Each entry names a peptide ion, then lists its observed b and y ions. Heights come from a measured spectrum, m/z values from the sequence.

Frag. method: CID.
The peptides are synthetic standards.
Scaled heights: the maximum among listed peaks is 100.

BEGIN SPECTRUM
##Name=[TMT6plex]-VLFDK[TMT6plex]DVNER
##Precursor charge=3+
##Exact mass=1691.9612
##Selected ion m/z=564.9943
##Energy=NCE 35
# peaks
175.119,"6" y1 / 304.162,"1" y2 / 329.239,"7" b1 / 418.204,"1" y3 / 442.323,"7" b2 /
495.283,"53" y6^2 / 517.273,"51" y4 / 531.342,"6" b5^2 / 552.796,"6" y7^2 / 589.391,"100" b3 /
626.330,"5" y8^2 / 632.300,"2" y5 / 638.389,"11" b7^2 / 682.872,"17" y9^2 / 695.411,"19" b8^2 /
704.418,"32" b4 / 759.932,"40" b9^2
END SPECTRUM

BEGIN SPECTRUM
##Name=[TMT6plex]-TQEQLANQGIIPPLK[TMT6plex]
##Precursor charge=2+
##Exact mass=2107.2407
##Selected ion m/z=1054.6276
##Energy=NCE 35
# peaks
376.276,"6" y1 / 489.360,"3" y2 / 586.413,"10" y3 / 588.319,"3" b3 / 683.465,"100" y4 /
716.378,"6" b4 / 796.549,"11" y5 / 829.462,"8" b5 / 900.499,"9" b6 / 966.655,"6" y7 /
1014.542,"6" b7 / 1094.714,"1" y8 / 1142.600,"10" b8 / 1199.622,"7" b9 / 1208.756,"4" y9 /
1279.794,"3" y10 / 1312.706,"29" b10 / 1392.878,"1" y11 / 1425.790,"80" b11 / 1520.936,"1" y12 /
1732.979,"2" b14
END SPECTRUM

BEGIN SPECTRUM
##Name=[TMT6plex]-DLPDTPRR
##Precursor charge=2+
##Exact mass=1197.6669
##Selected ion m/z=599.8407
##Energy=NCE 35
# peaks
175.119,"10" y1 / 265.164,"1" y4^2 / 331.220,"1" y2 / 345.197,"49" b1 / 428.273,"24" y3 /
458.281,"11" b2 / 512.785,"10" b7^2 / 529.320,"65" y4 / 555.334,"12" b3 / 670.361,"100" b4 /
741.400,"7" y6 / 771.409,"5" b5 / 854.484,"33" y7 / 1024.562,"41" b7
END SPECTRUM

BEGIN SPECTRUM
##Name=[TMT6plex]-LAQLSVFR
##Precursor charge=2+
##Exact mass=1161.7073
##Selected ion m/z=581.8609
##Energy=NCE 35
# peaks
175.119,"17" y1 / 254.648,"1" y4^2 / 322.187,"6" y2 / 343.254,"36" b1 / 414.291,"24" b2 /
421.256,"6" y3 / 508.288,"18" y4 / 542.350,"39" b3 / 621.372,"19" y5 / 655.434,"26" b4 /
742.466,"45" b5 / 749.430,"23" y6 / 820.468,"100" y7 / 841.534,"63" b6 / 988.603,"51" b7
END SPECTRUM

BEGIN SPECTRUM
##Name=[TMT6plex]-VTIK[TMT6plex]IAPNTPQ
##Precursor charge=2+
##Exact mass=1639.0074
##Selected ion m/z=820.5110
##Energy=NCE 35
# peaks
244.129,"10" y2 / 345.177,"6" y3 / 430.286,"8" b2 / 507.360,"11" b5^2 / 543.370,"51" b3 /
556.273,"27" y5 / 591.405,"4" b7^2 / 627.310,"16" y6 / 648.426,"32" b8^2 / 698.950,"99" b9^2 /
740.394,"4" y7 / 747.476,"16" b10^2 / 900.628,"18" b4 / 1013.712,"37" b5 / 1084.749,"100" b6 /
1097.652,"8" y8 / 1181.802,"1" b7 / 1210.736,"6" y9 / 1295.845,"8" b8 / 1396.893,"22" b9
END SPECTRUM

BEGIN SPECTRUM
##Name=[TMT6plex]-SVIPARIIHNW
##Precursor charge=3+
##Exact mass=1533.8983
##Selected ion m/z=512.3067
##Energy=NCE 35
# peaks
205.097,"4" y1 / 285.145,"7" y4^2 / 319.140,"14" y2 / 416.271,"5" b2 / 427.276,"7" b6^2 /
456.199,"7" y3 / 483.819,"9" b7^2 / 503.783,"3" y8^2 / 529.355,"7" b3 / 540.361,"32" b8^2 /
608.890,"100" b9^2 / 609.859,"87" y10^2 / 665.911,"75" b10^2
END SPECTRUM

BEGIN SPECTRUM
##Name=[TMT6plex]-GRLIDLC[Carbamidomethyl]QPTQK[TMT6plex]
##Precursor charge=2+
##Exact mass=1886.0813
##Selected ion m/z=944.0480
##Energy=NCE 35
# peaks
376.276,"8" y1 / 443.293,"3" b2 / 504.334,"5" y2 / 556.377,"2" b3 / 593.334,"1" b8^2 /
605.382,"3" y3 / 641.861,"1" b9^2 / 669.461,"5" b4 / 692.384,"1" b10^2 / 702.435,"29" y4 /
756.414,"3" b11^2 / 784.488,"100" b5 / 800.956,"1" y11^2 / 830.493,"6" y5 / 897.572,"4" b6 /
990.524,"7" y6 / 1057.603,"4" b7 / 1103.608,"81" y7 / 1185.661,"18" b8 / 1218.635,"8" y8 /
1331.719,"3" y9 / 1383.762,"1" b10 / 1444.803,"4" y10 / 1511.820,"7" b11
END SPECTRUM

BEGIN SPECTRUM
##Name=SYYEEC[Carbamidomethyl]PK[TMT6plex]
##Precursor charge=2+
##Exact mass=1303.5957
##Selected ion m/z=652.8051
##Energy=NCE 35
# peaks
251.103,"2" b2 / 376.276,"7" y1 / 381.704,"1" y4^2 / 414.166,"6" b3 / 446.226,"1" y5^2 /
473.328,"100" y2 / 527.757,"44" y6^2 / 543.209,"9" b4 / 609.289,"7" y7^2 / 633.359,"44" y3 /
672.251,"13" b5 / 762.402,"19" y4 / 832.282,"35" b6 / 891.444,"10" y5 / 929.335,"2" b7 /
1054.508,"2" y6
END SPECTRUM

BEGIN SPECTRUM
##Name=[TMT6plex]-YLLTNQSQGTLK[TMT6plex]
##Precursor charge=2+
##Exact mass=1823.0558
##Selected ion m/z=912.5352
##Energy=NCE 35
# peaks
376.276,"55" y1 / 393.234,"68" b1 / 489.360,"42" y2 / 506.318,"95" b2 / 590.407,"15" y3 /
603.338,"5" y9^2 / 619.402,"79" b3 / 647.429,"53" y4 / 720.449,"45" b4 / 775.488,"28" y5 /
834.492,"44" b5 / 862.520,"79" y6 / 962.551,"42" b6 / 990.578,"19" y7 / 1049.583,"22" b7 /
1104.621,"54" y8 / 1177.641,"36" b8 / 1205.669,"100" y9 / 1234.663,"8" b9 / 1318.753,"60" y10 /
1335.711,"22" b10 / 1431.837,"63" y11 / 1448.795,"20" b11
END SPECTRUM